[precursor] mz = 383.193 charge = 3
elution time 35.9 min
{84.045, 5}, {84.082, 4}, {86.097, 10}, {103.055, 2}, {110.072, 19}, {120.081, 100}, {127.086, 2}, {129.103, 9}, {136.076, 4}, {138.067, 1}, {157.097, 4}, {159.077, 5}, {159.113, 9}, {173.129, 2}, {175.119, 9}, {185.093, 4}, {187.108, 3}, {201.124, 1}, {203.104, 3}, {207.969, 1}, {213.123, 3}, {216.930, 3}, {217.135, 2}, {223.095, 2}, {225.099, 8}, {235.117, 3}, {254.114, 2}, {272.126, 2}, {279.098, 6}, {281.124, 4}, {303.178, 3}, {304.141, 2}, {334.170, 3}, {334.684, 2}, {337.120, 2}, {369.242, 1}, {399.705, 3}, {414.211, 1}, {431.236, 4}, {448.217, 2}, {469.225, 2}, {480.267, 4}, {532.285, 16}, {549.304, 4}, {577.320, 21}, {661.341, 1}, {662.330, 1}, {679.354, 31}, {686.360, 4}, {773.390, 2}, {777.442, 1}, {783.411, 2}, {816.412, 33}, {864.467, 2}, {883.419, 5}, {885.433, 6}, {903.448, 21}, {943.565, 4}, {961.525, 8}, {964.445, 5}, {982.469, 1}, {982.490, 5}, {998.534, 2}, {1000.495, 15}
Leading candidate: FPSHFTQQR
ID confidence: secure, 99%
Alternatives: -
Mods: none
Molecular formula: C52H74N16O14
Monoisotopic mass: 1146.5570 Da
Share of listed intensity explained: 66%
Bonds covered: 8 of 8
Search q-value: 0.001
Annotated peaks: immonium F = 120.081 | y6+ = 816.412 | y5+ = 679.354 | y7+ = 903.448 | immonium H = 110.072 | y4+ = 532.285 | y8+ = 1000.495 | y1+ = 175.119 | SH internal = 225.099 | y7-H2O+ = 885.433 | immonium Q-NH3 = 84.045 | y8-H2O+ = 982.490 | y3+ = 431.236 | PS-CO internal = 157.097 | PS internal = 185.093 | y2+ = 303.178 | y6-H2O++ = 399.705 | b4++ = 235.117 | y8+++ = 334.170 | a2+ = 217.135 | b4+ = 469.225 | y5-H2O+ = 661.341 | y5-NH3+ = 662.330 | y3-NH3+ = 414.211

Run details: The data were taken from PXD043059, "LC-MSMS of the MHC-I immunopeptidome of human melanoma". Biological source: Homo sapiens. The sample: extract: MHC class I immunoprecipitated peptides. These are peptides measured without any protease digest. Instrument of acquisition: orbitrap.